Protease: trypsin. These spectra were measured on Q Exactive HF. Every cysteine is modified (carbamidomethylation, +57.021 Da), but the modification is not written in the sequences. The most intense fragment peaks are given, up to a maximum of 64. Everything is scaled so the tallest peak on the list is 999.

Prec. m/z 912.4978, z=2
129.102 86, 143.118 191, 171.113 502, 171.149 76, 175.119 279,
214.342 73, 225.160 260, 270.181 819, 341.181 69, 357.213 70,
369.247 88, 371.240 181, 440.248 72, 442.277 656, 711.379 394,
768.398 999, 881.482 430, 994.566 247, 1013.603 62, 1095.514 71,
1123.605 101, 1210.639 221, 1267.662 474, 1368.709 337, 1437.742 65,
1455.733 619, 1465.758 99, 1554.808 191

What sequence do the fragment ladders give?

Precursor: m/z 912.4978; charge: 2+; neutral mass: 1822.981 Da.

y ladder as read from the C-terminus, with water plus a proton (19.018) as the base:
y1 175.119: +156.101 = R
y3 371.240: +196.121 = perhaps P + V (order unknown)
y4 442.277: +71.037 = A
y 711.379: +269.102 = a stretch of undetermined residues
y 768.398: +57.019 = G
y 881.482: +113.084 = L/I
y 994.566: +113.084 = L/I
y 1123.605: +129.039 = E
y 1210.639: +87.034 = S
y 1267.662: +57.023 = G
y 1368.709: +101.047 = T
y 1455.733: +87.024 = S
y 1554.808: +99.075 = V
Delta mass, final y ion to intact peptide (MH+): 269.18 = perhaps L/I + R (order unknown)

b series read N-terminus first; origin at a proton (1.007):
b2 171.113: +170.106 = perhaps A + V, or G + L/I (order unknown)
b3 270.181: +99.068 = V
b4 369.247: +99.066 = V

That gives <gap 170.106>VVSTGSELLG<gap 269.102>A<gap 196.121>R; these steps do not settle the rest. L = Leu or Ile.

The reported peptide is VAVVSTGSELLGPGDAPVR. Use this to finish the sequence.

VA accounts for the 170.106 gap (calc. 170.106).
PGD accounts for the 269.102 gap (calc. 269.101).
PV accounts for the 196.121 gap (calc. 196.121).
Its calculated mass is 1822.979 Da, and the precursor gives 1822.981.

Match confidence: 0.99
Peak annotations: 143.12: a2+ | 171.11: b2+ | 175.12: y1+ | 270.18: b3+ | 357.21: int(AVVS) | 369.25: b4+ | 371.24: y3+ | 442.28: y4+ | 711.38: y7+ | 768.40: y8+ | 881.48: y9+ | 994.57: y10+ | 1123.61: y11+ | 1210.64: y12+ | 1267.66: y13+ | 1368.71: y14+ | 1437.74: y15-H2O+ | 1455.73: y15+ | 1554.81: y16+